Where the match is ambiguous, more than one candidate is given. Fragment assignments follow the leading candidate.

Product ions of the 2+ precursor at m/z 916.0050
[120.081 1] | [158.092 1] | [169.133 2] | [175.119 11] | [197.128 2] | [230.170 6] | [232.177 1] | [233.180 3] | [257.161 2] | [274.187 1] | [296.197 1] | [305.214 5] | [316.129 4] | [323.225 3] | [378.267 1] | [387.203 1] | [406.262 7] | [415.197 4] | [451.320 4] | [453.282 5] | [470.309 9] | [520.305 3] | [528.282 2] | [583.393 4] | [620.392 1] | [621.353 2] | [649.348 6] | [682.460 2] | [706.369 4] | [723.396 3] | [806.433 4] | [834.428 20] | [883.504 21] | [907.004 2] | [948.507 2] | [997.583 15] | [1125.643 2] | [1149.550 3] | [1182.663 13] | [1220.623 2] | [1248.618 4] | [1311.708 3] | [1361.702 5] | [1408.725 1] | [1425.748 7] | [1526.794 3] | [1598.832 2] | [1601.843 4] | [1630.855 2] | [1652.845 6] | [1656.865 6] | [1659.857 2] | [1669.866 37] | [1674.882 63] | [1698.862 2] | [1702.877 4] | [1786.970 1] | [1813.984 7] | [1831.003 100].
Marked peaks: 158.09 y1-17, 175.12 y1, 257.16 y2-17, 274.19 y2, 296.20 int PVV, 305.21 tag ion, 378.27 a1, 406.26 b1, 415.20 int PW[Dioxidation]V, 453.28 y4-17, 470.31 y4, 520.31 b2, 528.28 int PW[Dioxidation]VL, 583.39 y5, 621.35 a3, 649.35 b3, 682.46 y6, 706.37 b4, 806.43 a5, 834.43 b5, 883.50 y7-17, 907.00 p-18^2+, 997.58 y8, 1125.64 y9, 1149.55 b7, 1182.66 y10, 1220.62 a8, 1248.62 b8, 1311.71 y11, 1361.70 b9, 1408.73 y12-17, 1425.75 y12, 1831.00 p
Candidates, best first: {"[TMTpro]-TNEGQPW[Dioxidation]VLPVVR": "very likely, 90%"}
Chemical formula: C76[13C]7H132N20[15N]2O24
Error: -0.3 ppm
Backbone bonds with an ion: 10 of 12
Protein match: Aspartate aminotransferase (GOT1, A0A9F2N4W2)
Organism: Python bivittatus
Order not shown by the fragments: P6-W7, P10-V11

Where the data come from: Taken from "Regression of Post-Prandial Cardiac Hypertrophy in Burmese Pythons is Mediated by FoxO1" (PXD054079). The biological source of the sample is Python bivittatus. Ventricle lysed in SDS buffer, reduced/alkylated, SP3 digestion with Lys-C/trypsin, TMTpro 16-plex labelling, high-pH reversed-phase fractionation into 12 fractions, nano C18 LC on Q Exactive HF-X, HCD MS2 data-dependent top-15. Experimental condition: material: heart ventricle tissue; mixed: pooled feeding timepoints (TMT multiplex). The proteins underwent trypsin digestion. MS used: Q Exactive HF-X. Note that fragments of known charge are reported as if singly charged.